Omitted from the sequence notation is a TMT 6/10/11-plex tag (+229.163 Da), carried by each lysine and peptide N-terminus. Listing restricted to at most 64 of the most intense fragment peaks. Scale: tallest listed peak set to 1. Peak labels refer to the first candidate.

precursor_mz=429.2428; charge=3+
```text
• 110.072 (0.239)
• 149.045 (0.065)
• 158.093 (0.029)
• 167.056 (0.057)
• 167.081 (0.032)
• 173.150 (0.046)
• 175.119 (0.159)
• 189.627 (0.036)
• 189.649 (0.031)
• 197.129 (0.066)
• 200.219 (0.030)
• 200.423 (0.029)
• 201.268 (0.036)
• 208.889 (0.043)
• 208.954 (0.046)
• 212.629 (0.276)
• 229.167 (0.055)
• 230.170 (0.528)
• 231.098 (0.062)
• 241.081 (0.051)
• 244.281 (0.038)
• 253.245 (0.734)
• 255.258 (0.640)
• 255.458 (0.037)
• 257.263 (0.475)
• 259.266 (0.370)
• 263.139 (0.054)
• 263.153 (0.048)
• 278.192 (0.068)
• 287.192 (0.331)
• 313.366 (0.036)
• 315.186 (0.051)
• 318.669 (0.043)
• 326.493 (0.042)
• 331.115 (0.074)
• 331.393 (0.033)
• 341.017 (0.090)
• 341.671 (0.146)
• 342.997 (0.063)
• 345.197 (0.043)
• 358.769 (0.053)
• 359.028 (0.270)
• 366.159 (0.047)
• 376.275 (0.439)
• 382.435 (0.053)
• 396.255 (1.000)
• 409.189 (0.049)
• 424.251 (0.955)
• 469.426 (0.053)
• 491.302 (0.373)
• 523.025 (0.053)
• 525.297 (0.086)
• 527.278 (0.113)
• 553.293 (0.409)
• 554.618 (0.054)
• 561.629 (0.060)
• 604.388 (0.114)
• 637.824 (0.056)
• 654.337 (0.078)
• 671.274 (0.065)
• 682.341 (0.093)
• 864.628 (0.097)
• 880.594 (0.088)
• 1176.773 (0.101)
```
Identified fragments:
H immonium 110.072
b2++ 212.629
tag ion 230.170
b1 287.192
b4++ 341.671
y1 376.275
a2 396.255
b2 424.251
y2 491.302
a3 525.297
b3 553.293
y3 604.388
a4 654.337
b4 682.341
Leading candidate: GHEEIDK (high)
PTMs: only the fixed ones
Chemical formula: C50[13C]8H94N12[15N]2O18
Precursor error: -1.1 ppm
Matched intensity: 50%
Protein: NADPH-dependent aldehyde reductase 1 (KIW84_040221, A0A9D4X4R2)
Location: 76-82
Taxon: Pisum sativum
Measured neutral mass: 1284.707 Da
Residues whose order the peaks leave open: none

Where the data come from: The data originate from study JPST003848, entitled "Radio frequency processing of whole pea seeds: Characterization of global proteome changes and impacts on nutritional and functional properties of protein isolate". Sampled organism(s): Lathyrus oleraceus subsp. oleraceus. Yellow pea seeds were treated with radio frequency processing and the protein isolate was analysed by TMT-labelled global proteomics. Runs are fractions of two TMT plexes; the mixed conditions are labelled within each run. The sample: material: seed protein isolate. Proteins were proteolysed with trypsin. What were the spectra measured on? Q Exactive.